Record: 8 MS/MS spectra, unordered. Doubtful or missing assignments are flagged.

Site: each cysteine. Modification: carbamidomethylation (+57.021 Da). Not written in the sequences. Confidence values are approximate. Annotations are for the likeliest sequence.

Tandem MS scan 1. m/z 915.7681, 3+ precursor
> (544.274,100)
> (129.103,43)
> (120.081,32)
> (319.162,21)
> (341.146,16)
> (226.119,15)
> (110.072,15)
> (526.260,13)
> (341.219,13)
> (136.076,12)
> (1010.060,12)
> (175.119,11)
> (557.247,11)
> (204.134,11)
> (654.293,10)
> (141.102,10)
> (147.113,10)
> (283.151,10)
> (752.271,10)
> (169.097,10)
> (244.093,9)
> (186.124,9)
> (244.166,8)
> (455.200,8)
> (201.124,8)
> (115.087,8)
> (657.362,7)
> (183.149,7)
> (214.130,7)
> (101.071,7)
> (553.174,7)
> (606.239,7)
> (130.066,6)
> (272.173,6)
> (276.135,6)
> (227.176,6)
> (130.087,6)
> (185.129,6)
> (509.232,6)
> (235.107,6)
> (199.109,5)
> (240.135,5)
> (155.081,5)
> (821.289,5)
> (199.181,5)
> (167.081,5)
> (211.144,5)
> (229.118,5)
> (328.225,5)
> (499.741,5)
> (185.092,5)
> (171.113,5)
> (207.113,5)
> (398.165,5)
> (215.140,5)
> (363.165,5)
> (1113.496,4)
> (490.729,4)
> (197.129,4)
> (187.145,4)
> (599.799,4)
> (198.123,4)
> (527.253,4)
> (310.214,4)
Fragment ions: 147.113: y1 | 204.134: y2 | 319.162: y3 | 544.274: y5 | 657.362: y6 | 214.130: b2 | 553.174: b5 | 752.271: b7 | 606.239: b11^2 | 129.103: y1-18 | 130.087: y1-17 | 186.124: y2-18 | 526.260: y5-18 | 283.151: b3-98 | 455.200: b5-98 | 654.293: b7-98 | 821.289: b8-18 | 499.741: b10-98^2 | 1113.496: b11-98 | 557.247: b11-98^2 | 183.149: int IP-28 | 185.129: int IA | 198.123: int PQ-28 | 199.181: int LI-28 | 201.124: int DI-28 | 207.113: int FS-28 | 211.144: int IP | 226.119: int PQ | 227.176: int LI | 229.118: int DI | 235.107: int FS | 244.093: int QD | 276.135: int FQ | 341.146: int PQD | 363.165: int SFQ | 398.165: int PQDG | 101.071: imm(Q) | 120.081: imm(F)
Assignment: RGS[+79.9663]GDAQSKEDIAAFSFQLIPQDGK (high)
Modifications: phosphorylation on S3 | Formula: C115H182N33O43P | Bonds covered: 9 of 24

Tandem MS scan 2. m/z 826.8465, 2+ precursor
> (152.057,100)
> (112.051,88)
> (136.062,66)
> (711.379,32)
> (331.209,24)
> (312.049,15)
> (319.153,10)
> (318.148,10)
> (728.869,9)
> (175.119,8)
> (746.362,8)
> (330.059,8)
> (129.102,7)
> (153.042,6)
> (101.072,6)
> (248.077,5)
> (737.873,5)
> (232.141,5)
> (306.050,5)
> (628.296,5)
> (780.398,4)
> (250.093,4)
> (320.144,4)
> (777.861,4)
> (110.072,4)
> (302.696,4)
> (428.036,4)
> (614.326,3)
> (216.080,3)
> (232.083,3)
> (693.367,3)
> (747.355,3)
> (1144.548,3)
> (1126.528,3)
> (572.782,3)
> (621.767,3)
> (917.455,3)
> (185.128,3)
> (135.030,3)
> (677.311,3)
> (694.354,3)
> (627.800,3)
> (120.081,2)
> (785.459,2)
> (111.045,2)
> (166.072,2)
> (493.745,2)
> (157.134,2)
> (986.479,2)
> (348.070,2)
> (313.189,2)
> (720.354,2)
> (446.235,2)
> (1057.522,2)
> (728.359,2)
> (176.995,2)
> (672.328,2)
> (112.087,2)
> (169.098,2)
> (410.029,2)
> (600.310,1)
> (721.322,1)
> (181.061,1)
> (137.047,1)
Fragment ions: 175.119: y1 | 232.141: y2 | 331.209: y3 | 446.235: y4 | 614.326: y6 | 711.379: y7 | 185.128: b2 | 313.189: b3 | 693.367: y7-18 | 694.354: y7-17 | 780.398: y8-98 | 917.455: y9-98 | 621.767: y12-98^2 | 721.322: y14-98^2 | 157.134: a2 | 777.861: p-98^2 | 101.072: imm(Q) | 110.072: imm(H) | 112.087: imm(R-17)
Assignment: LAQS[+79.9663]ASHS[+79.9663]PPADVGR (low) / LAQSAS[+79.9663]HS[+79.9663]PPADVGR (low)
Too few site-determining ions to place the modification firmly.

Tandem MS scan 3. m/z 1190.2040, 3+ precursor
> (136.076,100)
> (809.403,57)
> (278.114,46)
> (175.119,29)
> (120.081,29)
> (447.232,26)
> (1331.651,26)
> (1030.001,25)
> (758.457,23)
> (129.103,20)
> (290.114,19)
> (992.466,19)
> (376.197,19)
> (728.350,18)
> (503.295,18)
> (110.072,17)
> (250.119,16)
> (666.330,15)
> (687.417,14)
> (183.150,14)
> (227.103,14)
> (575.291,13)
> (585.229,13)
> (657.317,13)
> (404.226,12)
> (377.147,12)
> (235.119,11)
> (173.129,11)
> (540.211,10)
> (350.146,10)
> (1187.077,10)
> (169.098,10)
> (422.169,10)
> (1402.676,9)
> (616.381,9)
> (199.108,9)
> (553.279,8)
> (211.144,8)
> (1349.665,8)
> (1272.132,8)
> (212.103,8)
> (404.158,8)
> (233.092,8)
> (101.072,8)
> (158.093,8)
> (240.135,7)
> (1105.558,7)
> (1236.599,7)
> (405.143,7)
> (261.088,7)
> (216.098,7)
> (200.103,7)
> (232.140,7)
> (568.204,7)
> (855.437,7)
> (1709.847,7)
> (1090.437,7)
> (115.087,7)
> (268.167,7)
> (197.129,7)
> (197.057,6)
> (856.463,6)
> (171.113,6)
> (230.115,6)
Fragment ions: 175.119: y1 | 232.140: y2 | 376.197: y4 | 447.232: y5 | 575.291: y6 | 809.403: y8 | 1090.437: y11 | 422.169: b4 | 585.229: b5 | 158.093: y1-17 | 992.466: y11-98 | 1105.558: y12-98 | 553.279: y12-98^2 | 1331.651: y14-98 | 666.330: y14-98^2 | 1402.676: y15-98 | 1709.847: y18-98 | 855.437: y18-98^2 | 1030.001: y21-98^2 | 1187.077: y24-98^2 | 1236.599: y25-98^2 | 1272.132: y26-98^2 | 290.114: b3-18 | 404.158: b4-18 | 405.143: b4-17 | 568.204: b5-17 | 169.098: int AP | 171.113: int AV | 183.150: int LP-28 | 199.108: int PE-28 | 200.103: int QA | 211.144: int LP | 212.103: int TQ-18 | 216.098: int NT | 227.103: int PE | 230.115: int TQ | 235.119: int PH | 250.119: int YN-28 | 278.114: int YN | 350.146: int PHD | 101.072: imm(Q) | 110.072: imm(H) | 136.076: imm(Y)
Assignment: GSYNYNTQAVNSLPHDHGLAPEIGGS[+79.9663]PHQAGSGR (very high)
Modifications: phosphorylation on S26 | Formula: C148H223N48O54P | Bonds covered: 9 of 33

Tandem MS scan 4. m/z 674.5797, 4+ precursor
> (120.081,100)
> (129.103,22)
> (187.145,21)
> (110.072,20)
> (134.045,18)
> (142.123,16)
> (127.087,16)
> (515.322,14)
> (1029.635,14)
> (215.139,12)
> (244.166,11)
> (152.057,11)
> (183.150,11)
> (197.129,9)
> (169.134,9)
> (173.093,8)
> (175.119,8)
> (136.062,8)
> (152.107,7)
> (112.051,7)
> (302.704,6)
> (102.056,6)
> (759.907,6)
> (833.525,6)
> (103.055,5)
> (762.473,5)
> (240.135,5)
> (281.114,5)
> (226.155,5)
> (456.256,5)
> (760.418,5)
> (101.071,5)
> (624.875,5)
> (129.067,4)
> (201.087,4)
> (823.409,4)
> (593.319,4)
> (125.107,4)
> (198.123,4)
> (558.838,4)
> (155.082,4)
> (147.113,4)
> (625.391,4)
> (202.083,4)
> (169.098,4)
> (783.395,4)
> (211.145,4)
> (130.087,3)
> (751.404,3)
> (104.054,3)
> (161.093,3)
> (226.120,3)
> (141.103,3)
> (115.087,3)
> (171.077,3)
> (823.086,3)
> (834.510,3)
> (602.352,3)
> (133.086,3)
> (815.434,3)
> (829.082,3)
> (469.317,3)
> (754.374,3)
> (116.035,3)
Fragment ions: 147.113: y1 | 244.166: y2 | 469.317: y4 | 762.473: y6 | 1029.635: y9 | 515.322: y9^2 | 558.838: y10^2 | 602.352: y11^2 | 759.907: y14^2 | 215.139: b2 | 129.103: y1-18 | 130.087: y1-17 | 226.155: y2-18 | 751.404: y14-17^2 | 815.434: y15-17^2 | 197.129: b2-18 | 187.145: a2 | 101.071: imm(Q) | 110.072: imm(H)
Assignment: LTSSS[+79.9663]DHQLQSNNSSPVAHRPKPK (very low) / LTSS[+79.9663]SDHQLQSNNSSPVAHRPKPK (very low) / LTS[+79.9663]SSDHQLQSNNSSPVAHRPKPK (very low) / LTSSSDHQLQS[+79.9663]NNSSPVAHRPKPK (very low)
Too few site-determining ions to place the modification firmly.

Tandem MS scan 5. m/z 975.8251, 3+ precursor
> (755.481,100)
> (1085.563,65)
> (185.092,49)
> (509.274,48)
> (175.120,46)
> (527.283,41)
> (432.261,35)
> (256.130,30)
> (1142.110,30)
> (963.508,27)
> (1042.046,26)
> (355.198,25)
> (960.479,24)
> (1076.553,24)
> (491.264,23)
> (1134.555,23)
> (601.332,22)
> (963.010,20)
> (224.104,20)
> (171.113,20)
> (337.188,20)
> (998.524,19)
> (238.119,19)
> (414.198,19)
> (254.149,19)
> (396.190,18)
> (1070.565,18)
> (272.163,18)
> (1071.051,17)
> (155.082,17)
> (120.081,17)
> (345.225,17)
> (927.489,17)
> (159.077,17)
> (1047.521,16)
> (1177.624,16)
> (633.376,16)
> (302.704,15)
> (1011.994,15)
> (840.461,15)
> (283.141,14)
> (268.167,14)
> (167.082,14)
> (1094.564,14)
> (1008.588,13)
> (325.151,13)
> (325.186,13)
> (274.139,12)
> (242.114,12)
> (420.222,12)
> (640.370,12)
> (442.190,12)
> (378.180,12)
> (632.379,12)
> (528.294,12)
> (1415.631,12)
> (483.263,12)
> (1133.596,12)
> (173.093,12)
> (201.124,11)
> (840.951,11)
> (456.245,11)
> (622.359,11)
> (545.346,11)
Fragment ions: 175.120: y1 | 345.225: y3 | 432.261: y4 | 545.346: y5 | 755.481: y7 | 1011.994: y19^2 | 1047.521: y20^2 | 1134.555: y22^2 | 171.113: b2 | 272.163: b3 | 1008.588: y10-98 | 633.376: y12-98^2 | 840.461: y16-98^2 | 927.489: y18-98^2 | 963.010: y19-98^2 | 998.524: y20-98^2 | 1042.046: y21-98^2 | 1085.563: y22-98^2 | 1142.110: y23-98^2 | 1177.624: y24-98^2 | 254.149: b3-18 | 355.198: b4-18 | 456.245: b5-18 | 527.283: b6-18 | 640.370: b7-18 | 155.082: int TA-18 | 159.077: int GT | 167.082: int SP-18 | 173.093: int TA | 185.092: int SP | 201.124: int IS | 256.130: int TTA-18 | 274.139: int TTA | 963.508: y19-98^2 M+1
Assignment: LGTTTAISSAASSPTSETRPSS[+79.9663]PLLSGLR (moderate) / LGTTTAISSAASSPTSETRPS[+79.9663]SPLLSGLR (very low)
Too few site-determining ions to place the modification firmly.

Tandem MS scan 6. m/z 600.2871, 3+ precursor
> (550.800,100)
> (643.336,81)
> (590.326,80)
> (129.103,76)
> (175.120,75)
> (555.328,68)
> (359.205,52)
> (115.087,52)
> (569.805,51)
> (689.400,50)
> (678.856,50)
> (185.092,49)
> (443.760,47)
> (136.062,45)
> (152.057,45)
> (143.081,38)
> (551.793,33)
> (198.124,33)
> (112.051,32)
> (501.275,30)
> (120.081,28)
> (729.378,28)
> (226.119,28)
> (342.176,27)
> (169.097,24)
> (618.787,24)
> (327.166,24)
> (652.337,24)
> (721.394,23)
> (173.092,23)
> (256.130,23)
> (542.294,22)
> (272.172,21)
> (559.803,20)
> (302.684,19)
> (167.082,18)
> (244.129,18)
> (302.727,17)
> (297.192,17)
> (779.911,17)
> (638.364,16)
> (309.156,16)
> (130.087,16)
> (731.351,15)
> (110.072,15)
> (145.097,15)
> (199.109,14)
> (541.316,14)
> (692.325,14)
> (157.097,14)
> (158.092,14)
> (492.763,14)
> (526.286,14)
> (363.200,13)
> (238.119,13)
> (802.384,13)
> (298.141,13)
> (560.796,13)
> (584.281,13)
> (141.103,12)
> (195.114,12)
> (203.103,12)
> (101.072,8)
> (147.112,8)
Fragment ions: 175.120: y1 | 359.205: y3 | 555.328: y5 | 618.787: y11^2 | 692.325: y12^2 | 143.081: b2 | 244.129: b3 | 158.092: y1-17 | 342.176: y3-17 | 721.394: y7-98 | 526.286: y10-98^2 | 569.805: y11-98^2 | 643.336: y12-98^2 | 678.856: y13-98^2 | 729.378: y14-98^2 | 779.911: y15-98^2 | 226.119: b3-18 | 327.166: b4-18 | 115.087: a2 | 120.081: imm(F)
Assignment: AATTAFSSSRPS[+79.9663]PVPSR (high)
Modifications: phosphorylation on S12 | Formula: C73H120N23O28P | Bonds covered: 7 of 16

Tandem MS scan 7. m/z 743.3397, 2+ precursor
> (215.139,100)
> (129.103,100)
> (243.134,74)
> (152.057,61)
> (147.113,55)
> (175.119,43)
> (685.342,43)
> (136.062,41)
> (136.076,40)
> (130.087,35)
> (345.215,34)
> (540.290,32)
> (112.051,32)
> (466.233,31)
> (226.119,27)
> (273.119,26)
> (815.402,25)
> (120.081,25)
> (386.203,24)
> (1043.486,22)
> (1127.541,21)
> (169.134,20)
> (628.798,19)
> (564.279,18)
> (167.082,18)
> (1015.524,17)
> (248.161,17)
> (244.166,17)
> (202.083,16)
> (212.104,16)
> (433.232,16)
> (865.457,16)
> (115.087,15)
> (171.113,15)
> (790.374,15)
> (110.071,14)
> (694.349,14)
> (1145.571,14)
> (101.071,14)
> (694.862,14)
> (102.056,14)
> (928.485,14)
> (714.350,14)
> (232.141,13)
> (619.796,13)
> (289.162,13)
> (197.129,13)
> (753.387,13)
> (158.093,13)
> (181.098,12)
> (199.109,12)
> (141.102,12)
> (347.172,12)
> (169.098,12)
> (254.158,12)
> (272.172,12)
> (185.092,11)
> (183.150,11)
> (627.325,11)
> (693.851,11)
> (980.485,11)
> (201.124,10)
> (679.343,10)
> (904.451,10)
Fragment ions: 147.113: y1 | 248.161: y2 | 345.215: y3 | 243.134: b2 | 790.374: b6 | 129.103: y1-18 | 130.087: y1-17 | 1043.486: b9-98 | 215.139: a2 | 694.349: p-98^2 | 102.056: imm(E) | 120.081: imm(F)
Assignment: IEFDERPSS[+79.9663]PTK (low) / IEFDERPS[+79.9663]SPTK (very low)
Too few site-determining ions to place the modification firmly.

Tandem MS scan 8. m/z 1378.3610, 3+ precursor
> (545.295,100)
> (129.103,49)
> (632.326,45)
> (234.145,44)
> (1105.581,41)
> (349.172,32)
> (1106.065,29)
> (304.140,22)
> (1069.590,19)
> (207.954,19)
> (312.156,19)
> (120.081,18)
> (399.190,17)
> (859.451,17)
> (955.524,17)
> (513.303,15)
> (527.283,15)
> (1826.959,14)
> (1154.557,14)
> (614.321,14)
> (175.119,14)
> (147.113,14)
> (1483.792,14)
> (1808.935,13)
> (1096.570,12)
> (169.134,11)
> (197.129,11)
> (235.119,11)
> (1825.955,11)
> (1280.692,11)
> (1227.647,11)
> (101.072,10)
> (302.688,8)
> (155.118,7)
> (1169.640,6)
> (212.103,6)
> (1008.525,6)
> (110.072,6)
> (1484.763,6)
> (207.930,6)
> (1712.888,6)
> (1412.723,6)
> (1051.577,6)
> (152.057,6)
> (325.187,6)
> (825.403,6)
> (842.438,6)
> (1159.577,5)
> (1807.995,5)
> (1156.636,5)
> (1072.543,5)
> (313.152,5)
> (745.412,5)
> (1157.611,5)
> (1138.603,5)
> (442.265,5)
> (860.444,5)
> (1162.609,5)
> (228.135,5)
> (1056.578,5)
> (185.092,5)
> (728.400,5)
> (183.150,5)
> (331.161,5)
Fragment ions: 147.113: y1 | 234.145: y2 | 349.172: y3 | 545.295: y5 | 632.326: y6 | 745.412: y7 | 859.451: y8 | 1069.590: y10 | 1154.557: y22^2 | 442.265: b4 | 513.303: b5 | 728.400: b7 | 842.438: b8 | 955.524: b9 | 1056.578: b10 | 1169.640: b11 | 1412.723: b13 | 1483.792: b14 | 1712.888: b16 | 1825.955: b17 | 129.103: y1-18 | 331.161: y3-18 | 527.283: y5-18 | 614.321: y6-18 | 1051.577: y10-18 | 1138.603: y11-98 | 1008.525: y20-98^2 | 1105.581: y22-98^2 | 825.403: b8-17 | 1808.935: b17-17 | 1162.609: b22-17^2 | 169.134: int PV-28 | 185.092: int PS | 197.129: int PV | 228.135: int NL | 235.119: int PH | 312.156: int PVD | 325.187: int PIN | 399.190: int SPVD | 101.072: imm(Q) | 110.072: imm(H) | 1826.959: b17 M+1
Assignment: KLEAATNNLTLNEAQTLPPSPHETGVVAS[+79.9663]PINISPVDSK (low) / KLEAATNNLTLNEAQTLPPS[+79.9663]PHETGVVASPINISPVDSK (very low) / KLEAATNNLTLNEAQTLPPSPHET[+79.9663]GVVASPINISPVDSK (very low)
Too few site-determining ions to place the modification firmly.

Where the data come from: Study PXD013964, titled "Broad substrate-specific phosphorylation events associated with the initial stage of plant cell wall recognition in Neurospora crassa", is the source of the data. Sample species: Neurospora crassa. Proteins were proteolysed with trypsin. The mass spectrometer used for acquisition was Q Exactive.